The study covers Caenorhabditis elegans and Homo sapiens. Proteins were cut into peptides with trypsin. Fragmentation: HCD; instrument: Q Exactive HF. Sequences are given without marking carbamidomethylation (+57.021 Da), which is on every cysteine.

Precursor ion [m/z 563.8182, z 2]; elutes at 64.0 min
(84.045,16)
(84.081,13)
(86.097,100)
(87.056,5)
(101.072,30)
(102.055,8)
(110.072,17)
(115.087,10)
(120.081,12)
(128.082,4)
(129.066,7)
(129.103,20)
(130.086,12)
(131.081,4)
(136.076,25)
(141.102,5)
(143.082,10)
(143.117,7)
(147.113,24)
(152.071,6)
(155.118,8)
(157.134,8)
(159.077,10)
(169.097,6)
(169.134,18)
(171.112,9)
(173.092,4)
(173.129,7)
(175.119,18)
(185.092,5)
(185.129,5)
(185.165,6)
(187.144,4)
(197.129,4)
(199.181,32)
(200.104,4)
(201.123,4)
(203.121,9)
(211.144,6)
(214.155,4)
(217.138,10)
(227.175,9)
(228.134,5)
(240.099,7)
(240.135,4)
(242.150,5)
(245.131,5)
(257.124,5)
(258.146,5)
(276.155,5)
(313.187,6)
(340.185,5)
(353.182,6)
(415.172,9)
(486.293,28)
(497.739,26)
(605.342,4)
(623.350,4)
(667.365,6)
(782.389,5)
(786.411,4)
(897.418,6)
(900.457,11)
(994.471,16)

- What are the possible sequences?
  #1 LLNYHPLEK (99%)

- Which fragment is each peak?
    147.11 y1
  276.16 y2
  486.29 y4
  623.35 y5
  786.41 y6
  900.46 y7
  227.18 b2
  129.10 y1-H2O
  130.09 y1-NH3
  258.15 y2-H2O
  605.34 y5-H2O
  199.18 a2
  340.19 int. PLE
  415.17 int. NYH
  84.05 Imm-E-H2O
  84.08 Imm-K-NH3
  86.10 Imm-L/I
  87.06 Imm-N
  102.06 Imm-E
  110.07 Imm-H
  136.08 Imm-Y
Probable co-eluting peptide: AAQQLALPDDQQHVR (3+), giving b2 143.08, y1 175.12, y5 667.37, y6 782.39, y7 897.42, y8 994.47